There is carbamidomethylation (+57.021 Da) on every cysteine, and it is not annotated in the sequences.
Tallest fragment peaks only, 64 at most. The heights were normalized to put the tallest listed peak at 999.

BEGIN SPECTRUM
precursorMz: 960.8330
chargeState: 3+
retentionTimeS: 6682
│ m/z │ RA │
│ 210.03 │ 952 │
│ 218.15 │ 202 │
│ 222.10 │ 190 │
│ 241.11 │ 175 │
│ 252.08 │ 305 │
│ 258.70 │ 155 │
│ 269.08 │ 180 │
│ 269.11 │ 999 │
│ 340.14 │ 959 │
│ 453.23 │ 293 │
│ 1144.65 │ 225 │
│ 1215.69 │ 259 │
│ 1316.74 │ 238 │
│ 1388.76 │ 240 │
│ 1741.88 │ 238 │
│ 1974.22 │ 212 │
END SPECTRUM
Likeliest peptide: MHALQEQQDAAAAKATATALKDADIVAK, 0.90
Modified residues: none; Elemental formula: C122H206N36O42S; Precursor error: -1.4 ppm; Cleavages seen: 7 of 27; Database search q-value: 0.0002; Protein match: Uncharacterized protein (LtaPh_3535400, A0A640KU25); Protein positions: 332-359; Measured neutral mass: 2879.477 Da; Stretches of unproven order: M1-H2, Q5-A15, T18-V26, A27-K28
Fragment matches:
  218.15 y2+
  241.11 a2+
  269.11 b2+
  340.14 b3+
  453.23 b4+
  1144.65 y11+
  1215.69 y12+
  1316.74 y13+

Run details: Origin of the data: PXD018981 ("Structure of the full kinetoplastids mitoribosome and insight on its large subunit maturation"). Species listed for the study: Leishmania tarentolae and Trypanosoma cruzi cruzi. Digestion of the proteins employed trypsin. Measurements were performed with Q Exactive as the instrument.